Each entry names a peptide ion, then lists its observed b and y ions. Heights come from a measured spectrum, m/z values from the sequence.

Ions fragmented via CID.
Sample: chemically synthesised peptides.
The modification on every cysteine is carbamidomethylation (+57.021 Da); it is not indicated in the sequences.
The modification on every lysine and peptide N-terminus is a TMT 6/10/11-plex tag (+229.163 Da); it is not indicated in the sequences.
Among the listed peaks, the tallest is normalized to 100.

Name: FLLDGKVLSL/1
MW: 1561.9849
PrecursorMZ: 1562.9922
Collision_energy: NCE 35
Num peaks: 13
490.32 4 b2
603.41 6 b3
718.43 55 b4
775.46 3 b5
788.54 3 y5
845.57 93 y6
960.59 11 y7
1073.68 9 y8
1132.71 84 b6
1186.76 14 y9
1231.78 94 b7
1344.87 100 b8
1431.90 46 b9

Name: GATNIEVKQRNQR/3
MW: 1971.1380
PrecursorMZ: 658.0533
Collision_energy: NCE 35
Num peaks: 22
287.19 3 b1
303.18 6 y2
358.23 3 b2
417.22 9 y3
459.28 6 b3
529.82 6 y6^2+
573.32 20 y4
579.36 100 y7^2+
636.39 43 b8^2+
643.88 66 y8^2+
686.40 11 b5
700.42 14 y9^2+
701.38 6 y5
757.44 20 y10^2+
778.47 9 b10^2+
807.97 9 y11^2+
815.45 43 b6
835.49 23 b11^2+
843.48 14 y12^2+
899.52 57 b12^2+
914.51 6 b7
1157.71 3 y7

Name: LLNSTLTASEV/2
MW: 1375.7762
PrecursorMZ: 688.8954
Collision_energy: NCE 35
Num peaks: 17
247.13 8 y2
334.16 21 y3
343.25 8 b1
405.20 12 y4
456.34 8 b2
506.25 38 y5
570.38 12 b3
619.33 21 y6
657.41 38 b4
720.38 4 y7
758.46 17 b5
807.41 4 y8
871.55 100 b6
921.45 8 y9
972.59 42 b7
1043.63 79 b8
1130.66 42 b9

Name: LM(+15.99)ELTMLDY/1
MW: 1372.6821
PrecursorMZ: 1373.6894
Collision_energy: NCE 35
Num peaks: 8
490.29 1 b2
619.33 6 b3
732.42 10 b4
833.46 14 b5
964.50 29 b6
1031.44 1 y8
1077.59 42 b7
1192.62 100 b8

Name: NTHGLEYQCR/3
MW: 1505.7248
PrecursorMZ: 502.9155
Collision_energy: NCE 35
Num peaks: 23
175.12 3 y1
291.66 41 b3^2+
313.64 2 y4^2+
320.17 100 b4^2+
335.15 8 y2
344.21 7 b1
376.72 29 b5^2+
434.70 1 y6^2+
441.24 49 b6^2+
445.26 24 b2
463.21 23 y3
522.77 12 b7^2+
531.74 8 y8^2+
582.32 22 b3
586.80 9 b8^2+
626.27 57 y4
639.34 9 b4
666.81 4 b9^2+
752.43 2 b5
755.31 58 y5
868.40 13 y6
881.47 2 b6
925.42 37 y7

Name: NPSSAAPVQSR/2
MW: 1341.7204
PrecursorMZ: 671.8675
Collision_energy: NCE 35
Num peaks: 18
262.15 2 y2
344.21 48 b1
390.21 1 y3
441.27 2 b2
500.26 3 y10^2+
528.30 5 b3
586.33 15 y5
615.33 12 b4
657.37 10 y6
686.37 10 b5
728.40 7 y7
757.40 39 b6
815.44 8 y8
902.47 5 y9
953.53 10 b8
999.52 100 y10
1081.58 4 b9
1168.62 7 b10

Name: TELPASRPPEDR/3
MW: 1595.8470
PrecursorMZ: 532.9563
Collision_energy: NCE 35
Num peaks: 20
175.12 24 y1
290.15 51 y2
307.15 7 y5^2+
331.22 2 b1
428.72 1 y7^2+
460.26 25 b2
492.79 40 b7^2+
512.76 9 y9^2+
516.24 6 y4
569.30 21 y10^2+
573.34 24 b3
589.84 2 b9^2+
613.29 36 y5
633.83 4 y11^2+
654.36 100 b10^2+
711.87 85 b11^2+
741.43 6 b5
828.47 3 b6
984.57 1 b7
1266.64 1 y11

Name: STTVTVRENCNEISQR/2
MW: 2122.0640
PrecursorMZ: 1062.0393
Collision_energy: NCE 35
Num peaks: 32
390.21 14 y3
418.25 9 b2
503.29 64 y4
519.30 23 b3
575.25 14 y9^2+
618.37 32 b4
632.34 23 y5
702.84 14 y11^2+
719.41 23 b5
746.38 41 y6
753.36 5 y12^2+
802.89 23 y13^2+
810.90 32 b12^2+
818.48 27 b6
853.42 23 y14^2+
867.44 36 b13^2+
903.94 50 y15^2+
906.41 18 y7
910.95 9 b14^2+
974.58 82 b7
1020.45 100 y8
1103.63 45 b8
1149.50 45 y9
1217.67 18 b9
1305.60 9 y10
1377.70 5 b10
1404.66 9 y11
1491.74 14 b11
1604.78 14 y13
1620.78 59 b12
1733.87 14 b13
1948.96 50 b15

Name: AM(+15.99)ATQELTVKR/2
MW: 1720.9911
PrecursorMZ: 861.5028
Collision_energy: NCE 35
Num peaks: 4
774.45 50 b10^2+
845.58 100 y5
877.43 50 b6
1547.89 50 b10